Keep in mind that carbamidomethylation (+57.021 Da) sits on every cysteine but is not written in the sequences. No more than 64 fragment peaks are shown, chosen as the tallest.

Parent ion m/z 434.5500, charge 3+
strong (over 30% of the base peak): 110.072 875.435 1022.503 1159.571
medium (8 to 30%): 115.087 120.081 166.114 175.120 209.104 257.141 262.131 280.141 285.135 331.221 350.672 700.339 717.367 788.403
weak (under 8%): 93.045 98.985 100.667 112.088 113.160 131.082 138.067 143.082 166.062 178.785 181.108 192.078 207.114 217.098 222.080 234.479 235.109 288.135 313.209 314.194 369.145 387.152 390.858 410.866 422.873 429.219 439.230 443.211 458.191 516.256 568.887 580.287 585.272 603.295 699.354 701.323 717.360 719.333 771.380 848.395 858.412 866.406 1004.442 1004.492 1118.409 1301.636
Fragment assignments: 175.12 (y1 +R), 331.22 (y2 +R), 166.11 (y2++), 717.37 (y6), 788.40 (y7 +A), 875.44 (y8 +S), 1022.50 (y9 +F), 1159.57 (y10 +H), 580.29 (y10++), 143.08 (b2 +AA), 280.14 (b3 +H), 313.21 (y2-H2O), 314.19 (y2-NH3), 429.22 (y3-NH3), 516.26 (y4-NH3), 699.35 (y6-H2O), 700.34 (y6-NH3), 350.67 (y6-NH3++), 771.38 (y7-NH3), 858.41 (y8-NH3), 1004.49 (y9-H2O), 262.13 (b3-H2O), 115.09 (a2), 1301.64 (precursor), 181.11 (AH-CO internal), 207.11 (FS-CO internal), 209.10 (AH internal), 217.10 (FS-H2O internal), 235.11 (FS internal), 257.14 (HF-CO internal), 285.14 (HF internal), 387.15 (PSSD internal), 110.07 (H immonium), 112.09 (R-NH3 immonium), 120.08 (F immonium)
Sequences that fit:
1) AAHFSAPSSDRR, 99%
Elemental formula: C54H84N20O18; Theoretical neutral mass: 1300.6272 Da; Precursor mass error: +0.7 ppm; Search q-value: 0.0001; Taxon: Verticillium dahliae; Precursor neutral mass: 1300.628 Da; Residues whose order the peaks leave open: P7-D10

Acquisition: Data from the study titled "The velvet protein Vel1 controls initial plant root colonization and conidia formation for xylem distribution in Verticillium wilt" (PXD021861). The specimen is from Verticillium dahliae JR2. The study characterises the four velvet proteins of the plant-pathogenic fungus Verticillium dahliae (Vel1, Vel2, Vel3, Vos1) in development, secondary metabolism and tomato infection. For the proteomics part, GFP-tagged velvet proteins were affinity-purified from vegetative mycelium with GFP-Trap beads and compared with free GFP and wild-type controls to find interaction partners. Experimental condition: strain: JR2; material: mycelium; medium: potato dextrose medium; time: 72 h growth; extract: GFP-Trap affinity pull-down. The proteins were cleaved with trypsin. The experiment used Q Exactive HF as its mass spectrometer. Where isotope peaks gave a fragment's charge, it was converted to its singly charged m/z.